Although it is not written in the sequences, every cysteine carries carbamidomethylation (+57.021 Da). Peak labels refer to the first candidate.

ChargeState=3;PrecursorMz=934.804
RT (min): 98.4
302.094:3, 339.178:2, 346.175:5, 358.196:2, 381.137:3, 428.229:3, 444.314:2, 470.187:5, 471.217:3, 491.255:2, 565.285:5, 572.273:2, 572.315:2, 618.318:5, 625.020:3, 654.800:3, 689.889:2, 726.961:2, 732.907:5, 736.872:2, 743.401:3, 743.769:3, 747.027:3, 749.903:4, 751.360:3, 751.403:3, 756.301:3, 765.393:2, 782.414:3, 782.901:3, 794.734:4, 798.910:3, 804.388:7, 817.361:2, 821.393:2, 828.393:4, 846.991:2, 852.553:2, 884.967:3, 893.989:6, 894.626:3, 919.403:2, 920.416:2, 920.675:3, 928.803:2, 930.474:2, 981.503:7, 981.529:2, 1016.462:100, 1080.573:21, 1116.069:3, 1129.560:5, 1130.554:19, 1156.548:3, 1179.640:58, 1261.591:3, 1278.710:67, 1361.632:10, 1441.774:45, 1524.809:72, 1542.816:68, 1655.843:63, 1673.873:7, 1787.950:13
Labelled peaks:
- 618.318: y_6
- 804.388: y_8 +GE
- 919.403: y_9 +D
- 1016.462: y_10 +P
- 1129.560: y_11 +L
- 1361.632: y_13 +TM
- 1116.069: y_21(2+)
- 572.273: b_5
- 782.414: b_7 +PL
- 981.503: b_9 +AQ
- 1080.573: b_10 +V
- 1179.640: b_11 +V
- 1278.710: b_12 +V
- 1441.774: b_13 +Y
- 1542.816: b_14 +T
- 1673.873: b_15 +M
- 1524.809: b_14-18
- 1655.843: b_15-18
- 928.803: precursor-18(3+)
- 470.187: internal PDGEA
Candidates:
- MPELTPLAQVVVYTMLPDGEAVADSR, probability 0.90
- PMELTPLAQVVVYTMLPDGEAVADSR, probability 0.05
Modified residues: none; Chemical formula: C123H200N30O40S2; Bond coverage: 13 of 25; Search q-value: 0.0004

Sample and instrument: The protease used was trypsin. MS instrument: timsTOF Pro.